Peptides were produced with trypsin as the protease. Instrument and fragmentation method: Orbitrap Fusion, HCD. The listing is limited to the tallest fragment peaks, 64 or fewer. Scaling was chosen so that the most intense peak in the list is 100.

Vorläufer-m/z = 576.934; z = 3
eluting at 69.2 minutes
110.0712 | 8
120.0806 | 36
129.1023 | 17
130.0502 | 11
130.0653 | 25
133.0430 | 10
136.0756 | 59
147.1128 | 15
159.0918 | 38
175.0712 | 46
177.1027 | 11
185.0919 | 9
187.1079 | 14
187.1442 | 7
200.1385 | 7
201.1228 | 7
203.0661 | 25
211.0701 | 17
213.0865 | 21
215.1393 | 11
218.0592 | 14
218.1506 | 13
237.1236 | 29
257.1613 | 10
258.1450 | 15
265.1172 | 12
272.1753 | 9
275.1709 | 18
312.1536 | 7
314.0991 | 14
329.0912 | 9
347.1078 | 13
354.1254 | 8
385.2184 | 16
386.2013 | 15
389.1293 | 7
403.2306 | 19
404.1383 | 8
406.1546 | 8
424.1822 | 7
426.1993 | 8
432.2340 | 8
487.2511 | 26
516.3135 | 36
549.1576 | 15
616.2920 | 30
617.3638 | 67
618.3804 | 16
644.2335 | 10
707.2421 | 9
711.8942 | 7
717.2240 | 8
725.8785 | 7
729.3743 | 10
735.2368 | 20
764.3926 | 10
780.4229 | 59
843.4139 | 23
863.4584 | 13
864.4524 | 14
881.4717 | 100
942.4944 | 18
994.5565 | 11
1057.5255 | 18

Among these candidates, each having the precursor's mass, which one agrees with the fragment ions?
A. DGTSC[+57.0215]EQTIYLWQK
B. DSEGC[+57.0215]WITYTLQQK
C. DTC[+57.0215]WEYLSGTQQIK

Choice B, DSEGC[+57.0215]WITYTLQQK. Count the b and y ions that match: 2 for A, 12 for B and 3 for C.

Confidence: 0.99
Peak annotations:
y1	147.11
y2	275.17
y3	403.23
y4	516.31
y5	617.36
y6	780.42
y7	881.47
y8	994.56
b2	203.07
b4	389.13
b5	549.16
b6	735.24
y1-H2O	129.10
y2-H2O	257.16
y2-NH3	258.15
y3-H2O	385.22
y3-NH3	386.20
y7-H2O	863.46
y7-NH3	864.45
y7-H2O^2	432.23
b3-H2O	314.10
b6-H2O	717.22
a2	175.07
a6	707.24
int IT-CO	187.14
int IT	215.14
int GC[+57.0215]	218.06
int TY-CO	237.12
int TY	265.12
int GC[+57.0215]W	404.14
immonium C(cam)	133.04
immonium Y	136.08
immonium W	159.09